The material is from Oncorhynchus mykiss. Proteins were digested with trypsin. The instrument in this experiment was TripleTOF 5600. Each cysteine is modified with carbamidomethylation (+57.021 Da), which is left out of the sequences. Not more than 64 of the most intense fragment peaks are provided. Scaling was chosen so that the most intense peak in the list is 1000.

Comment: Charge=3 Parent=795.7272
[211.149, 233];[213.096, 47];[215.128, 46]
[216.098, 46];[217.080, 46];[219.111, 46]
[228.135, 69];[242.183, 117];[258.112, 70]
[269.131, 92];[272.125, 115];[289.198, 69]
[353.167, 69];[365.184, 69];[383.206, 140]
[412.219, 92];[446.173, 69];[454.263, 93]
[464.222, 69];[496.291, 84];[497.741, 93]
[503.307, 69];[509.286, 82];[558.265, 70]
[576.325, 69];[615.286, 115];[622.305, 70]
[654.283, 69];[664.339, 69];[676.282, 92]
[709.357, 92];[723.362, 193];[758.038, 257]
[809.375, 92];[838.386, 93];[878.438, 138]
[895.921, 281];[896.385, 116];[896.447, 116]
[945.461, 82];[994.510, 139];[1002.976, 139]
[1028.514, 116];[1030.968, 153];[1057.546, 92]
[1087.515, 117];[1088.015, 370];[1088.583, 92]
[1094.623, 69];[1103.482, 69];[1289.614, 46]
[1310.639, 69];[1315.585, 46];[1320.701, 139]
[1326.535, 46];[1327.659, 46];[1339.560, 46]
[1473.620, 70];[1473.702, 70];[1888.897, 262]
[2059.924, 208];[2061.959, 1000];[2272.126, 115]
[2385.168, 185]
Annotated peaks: GDV internal (272.13) | y4-NH3 (446.17) | y8²⁺ (497.74) | y6 (723.36) | y20³⁺ (758.04) | y7 (838.39) | y15²⁺ (895.92) | y16²⁺ (945.46) | y17²⁺ (1002.98) | y19²⁺ (1088.02) | y18 (2061.96) | y20 (2272.13) | precursor (2385.17)
Assignment: LPIGDVATQYFADRDLFCAGR
Posterior probability: 90%
Mods: only the fixed ones | Elemental formula: C106H161N29O32S | Bonds covered: 9 of 20 | Taxon: Oncorhynchus mykiss | Order not shown by the fragments: A7-D13, L16-R21